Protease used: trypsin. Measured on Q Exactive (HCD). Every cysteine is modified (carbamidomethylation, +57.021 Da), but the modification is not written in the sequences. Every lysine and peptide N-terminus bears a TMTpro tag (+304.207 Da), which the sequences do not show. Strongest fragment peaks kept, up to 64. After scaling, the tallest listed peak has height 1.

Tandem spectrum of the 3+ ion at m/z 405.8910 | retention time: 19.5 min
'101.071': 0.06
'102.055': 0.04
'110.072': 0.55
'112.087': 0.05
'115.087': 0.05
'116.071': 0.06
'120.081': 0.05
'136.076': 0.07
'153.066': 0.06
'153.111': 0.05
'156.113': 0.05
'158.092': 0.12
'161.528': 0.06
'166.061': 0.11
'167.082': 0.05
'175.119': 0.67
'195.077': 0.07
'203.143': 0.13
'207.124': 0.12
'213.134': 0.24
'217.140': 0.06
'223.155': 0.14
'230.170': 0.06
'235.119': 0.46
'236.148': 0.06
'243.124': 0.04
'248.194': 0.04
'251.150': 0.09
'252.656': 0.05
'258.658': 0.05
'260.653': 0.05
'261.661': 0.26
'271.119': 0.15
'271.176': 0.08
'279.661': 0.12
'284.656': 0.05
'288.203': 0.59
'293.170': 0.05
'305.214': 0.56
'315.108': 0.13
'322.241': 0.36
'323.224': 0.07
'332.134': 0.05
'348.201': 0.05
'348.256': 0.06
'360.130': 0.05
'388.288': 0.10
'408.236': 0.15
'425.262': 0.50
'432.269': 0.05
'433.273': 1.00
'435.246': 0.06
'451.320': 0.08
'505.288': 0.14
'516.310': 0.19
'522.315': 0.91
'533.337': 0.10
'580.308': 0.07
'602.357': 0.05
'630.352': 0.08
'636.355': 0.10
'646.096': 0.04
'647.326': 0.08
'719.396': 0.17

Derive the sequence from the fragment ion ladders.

The uncharged mass of the precursor at m/z 405.8910 (3+) is 1214.651 Da.

y ions read from the C-terminal end; the starting point is water plus a proton (19.018):
y1 175.119: +156.101 = R
y2 288.203: +113.084 = L/I
y3 425.262: +137.059 = H
y4 522.315: +97.053 = P
y5 636.355: +114.040 = N
Remaining mass between the last y ion and MH+: 579.30 = perhaps M(+15.99) + Q, after taking off the terminal +304.21 (order unknown)

We read the b series from the N-terminus, starting from a proton (1.007):
b1 433.273: +432.266 = Q with the terminal +304.21
b2 580.308: +147.035 = M(+15.99)

The assignment is QM[Oxidation]NPHIR, and calculation gives its mass as 1214.651 Da. Note that the steps do not separate L from I.

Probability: 0.99
Peak labels:
101.071 → Q immonium
110.072 → H immonium
112.087 → R-NH3 immonium
158.092 → y1-NH3
175.119 → y1
207.124 → internal-PH-CO
213.134 → y3++
223.155 → internal-HI-CO
235.119 → internal-PH
251.150 → internal-HI
261.661 → y4++
271.176 → y2-NH3
288.203 → y2
305.214 → intact tag
348.201 → internal-PHI
408.236 → y3-NH3
425.262 → y3
433.273 → b1
505.288 → y4-NH3
516.310 → b2-CH4SO
522.315 → y4
580.308 → b2
630.352 → b3-CH4SO
636.355 → y5
719.396 → y6-CH4SO